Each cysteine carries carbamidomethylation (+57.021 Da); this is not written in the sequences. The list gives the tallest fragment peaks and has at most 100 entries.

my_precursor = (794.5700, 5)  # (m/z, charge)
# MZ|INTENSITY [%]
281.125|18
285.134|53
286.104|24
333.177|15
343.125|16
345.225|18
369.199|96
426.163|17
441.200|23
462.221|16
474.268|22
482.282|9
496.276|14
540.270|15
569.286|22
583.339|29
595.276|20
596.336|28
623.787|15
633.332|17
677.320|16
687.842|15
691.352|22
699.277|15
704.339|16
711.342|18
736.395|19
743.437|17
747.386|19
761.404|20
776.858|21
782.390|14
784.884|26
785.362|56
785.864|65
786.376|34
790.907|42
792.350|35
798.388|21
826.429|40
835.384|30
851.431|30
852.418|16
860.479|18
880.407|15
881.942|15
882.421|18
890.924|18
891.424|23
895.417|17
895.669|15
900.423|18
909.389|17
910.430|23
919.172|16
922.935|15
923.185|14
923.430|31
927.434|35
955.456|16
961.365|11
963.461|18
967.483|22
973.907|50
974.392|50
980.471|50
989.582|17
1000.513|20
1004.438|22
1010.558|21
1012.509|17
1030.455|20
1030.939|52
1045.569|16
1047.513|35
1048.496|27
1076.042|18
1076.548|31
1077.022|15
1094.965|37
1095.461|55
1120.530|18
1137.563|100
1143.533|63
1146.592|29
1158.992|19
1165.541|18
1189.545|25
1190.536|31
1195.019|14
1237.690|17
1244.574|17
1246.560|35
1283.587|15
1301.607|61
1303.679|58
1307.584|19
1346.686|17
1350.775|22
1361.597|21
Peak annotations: [(369.199, "y3 +GHR"), (482.282, "y4 +I"), (596.336, "y5 +N"), (711.342, "y6 +D"), (798.388, "y7 +S"), (927.434, "y8 +E"), (1137.563, "y10 +PI"), (569.286, "y10++"), (633.332, "y11++ +K"), (747.386, "y13++ +LD"), (790.907, "y14++ +S"), (826.429, "y15++ +A"), (1076.042, "y19++"), (699.277, "b6"), (961.365, "b8 +FD"), (909.389, "b15++"), (973.907, "b16++ +E"), (1030.455, "b17++ +I"), (1094.965, "b18++ +E"), (1158.992, "b19++ +Q"), (1120.530, "y10-NH3"), (782.390, "y14-NH3++"), (881.942, "y16-NH3++"), (1076.548, "y19++ isotope"), (1095.461, "b18++ isotope")]
First choice: DFQGNHFDQYEEGHLEIEQASLDKPIESDNIGHR isolated at M+1
Reliability: 85%
Calculated mass: 3966.8045 Da | Intensity explained: 29% | Bonds covered: 17 of 33 | From protein: G patch domain-containing protein 8 (GPATCH8, Q9UKJ3) | Taxon: Homo sapiens | Observed mass: 3967.814 Da (M+1 peak) | Stretches of unproven order: D1-H6, F7-D8, Q9-L15, L22-D23, P25-I26, G32-R34

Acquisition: The sample was prepared from Homo sapiens. Sample details: strain: OVISE; material: cultured cells; genotype: ARID1A mutant with tet-inducible wild-type ARID1A; treatment: vehicle (DMSO); time: 96 h; medium: RPMI 1640 with 10% fetal calf serum. Protease for the digest: trypsin. The method of fragmentation was HCD.